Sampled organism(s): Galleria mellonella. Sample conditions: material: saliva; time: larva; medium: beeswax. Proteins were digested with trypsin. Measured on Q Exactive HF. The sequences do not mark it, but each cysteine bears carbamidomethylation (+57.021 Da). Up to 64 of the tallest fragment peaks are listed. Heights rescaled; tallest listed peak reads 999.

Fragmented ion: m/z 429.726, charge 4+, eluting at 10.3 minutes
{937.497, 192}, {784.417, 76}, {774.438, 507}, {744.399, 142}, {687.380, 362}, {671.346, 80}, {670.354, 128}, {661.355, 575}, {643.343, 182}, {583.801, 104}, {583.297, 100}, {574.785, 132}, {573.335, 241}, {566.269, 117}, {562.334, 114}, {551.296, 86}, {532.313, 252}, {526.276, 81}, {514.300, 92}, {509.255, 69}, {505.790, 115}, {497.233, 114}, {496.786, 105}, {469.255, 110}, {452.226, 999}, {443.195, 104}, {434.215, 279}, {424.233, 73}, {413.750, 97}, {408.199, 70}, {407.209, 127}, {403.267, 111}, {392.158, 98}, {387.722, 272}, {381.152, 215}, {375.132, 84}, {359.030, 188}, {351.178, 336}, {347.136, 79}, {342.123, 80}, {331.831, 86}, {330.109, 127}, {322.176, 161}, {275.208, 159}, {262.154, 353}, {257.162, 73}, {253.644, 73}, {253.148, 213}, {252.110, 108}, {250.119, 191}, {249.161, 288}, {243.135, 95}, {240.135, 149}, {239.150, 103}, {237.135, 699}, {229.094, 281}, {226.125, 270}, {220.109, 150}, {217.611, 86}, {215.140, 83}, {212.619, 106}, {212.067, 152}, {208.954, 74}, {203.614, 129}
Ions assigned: {"275.21": "y2 +KK", "403.27": "y3 +Q", "532.31": "y4 +E", "661.36": "y5 +E", "774.44": "y6 +L", "387.72": "y6²⁺", "937.50": "y7 +Y", "469.26": "y7²⁺", "526.28": "y8²⁺ +N", "583.30": "y9²⁺ +N", "237.14": "b2 +VH", "351.18": "b3 +N", "452.23": "b4 +T", "551.30": "b5 +V", "514.30": "y4-H2O", "643.34": "y5-H2O", "322.18": "y5-H2O²⁺", "574.79": "y9-NH3²⁺", "434.22": "b4-H2O", "217.61": "b4-H2O²⁺", "424.23": "a4", "215.14": "internal-LE-CO", "229.09": "internal-NN", "243.14": "internal-LE", "252.11": "internal-HN", "257.16": "internal-QK", "392.16": "internal-NNY", "583.80": "y9²⁺ isotope"}
Rank 1: VHNTVNNYLEEQKK, 0.99
PTMs: none
Chemical formula: C74H118N22O25
Theoretical neutral mass: 1714.8638 Da
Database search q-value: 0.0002
Source protein: Lipase 3-like (LOC113510451, A0A6J1W9E7)
Position in protein: 62-75
Measured neutral mass: 1714.875 Da
Residues whose order the peaks leave open: V1-H2